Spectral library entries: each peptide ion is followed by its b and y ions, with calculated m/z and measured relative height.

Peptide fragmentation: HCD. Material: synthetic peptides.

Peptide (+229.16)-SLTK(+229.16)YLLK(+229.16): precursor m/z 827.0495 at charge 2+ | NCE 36
```
317.202 ... 33 (b1)
376.276 ... 100 (y1)
430.286 ... 26 (b2)
444.800 ... 5 (b4^2+)
489.360 ... 51 (y2)
526.331 ... 14 (b5^2+)
531.334 ... 20 (b3)
561.886 ... 12 (y5^2+)
582.873 ... 33 (b6^2+)
602.444 ... 37 (y3)
612.410 ... 21 (y6^2+)
639.415 ... 21 (b7^2+)
668.952 ... 23 (y7^2+)
765.507 ... 49 (y4)
888.592 ... 49 (b4)
1051.655 ... 58 (b5)
1122.765 ... 24 (y5)
1164.739 ... 64 (b6)
1223.813 ... 26 (y6)
1277.823 ... 53 (b7)
1336.897 ... 13 (y7)
```

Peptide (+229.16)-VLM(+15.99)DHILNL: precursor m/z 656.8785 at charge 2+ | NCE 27
```
246.145 ... 12 (y2)
329.239 ... 4 (b1)
359.229 ... 11 (y3)
421.226 ... 91 (b5^2+)
442.323 ... 2 (b2)
472.313 ... 3 (y4)
477.768 ... 100 (b6^2+)
534.310 ... 98 (b7^2+)
589.358 ... 2 (b3)
591.331 ... 76 (b8^2+)
609.372 ... 3 (y5)
704.385 ... 6 (b4)
841.444 ... 16 (b5)
954.528 ... 9 (b6)
1067.612 ... 3 (b7)
```

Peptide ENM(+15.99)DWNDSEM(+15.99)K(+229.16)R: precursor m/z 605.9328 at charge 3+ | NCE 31
```
175.119 ... 7 (y1)
244.093 ... 7 (b2)
266.692 ... 2 (y2^2+)
340.210 ... 3 (y3^2+)
391.128 ... 3 (b3)
404.731 ... 4 (y4^2+)
448.247 ... 28 (y5^2+)
505.761 ... 28 (y6^2+)
562.782 ... 100 (y7^2+)
655.822 ... 65 (y8^2+)
713.335 ... 62 (y9^2+)
786.853 ... 18 (y10^2+)
843.874 ... 2 (y11^2+)
```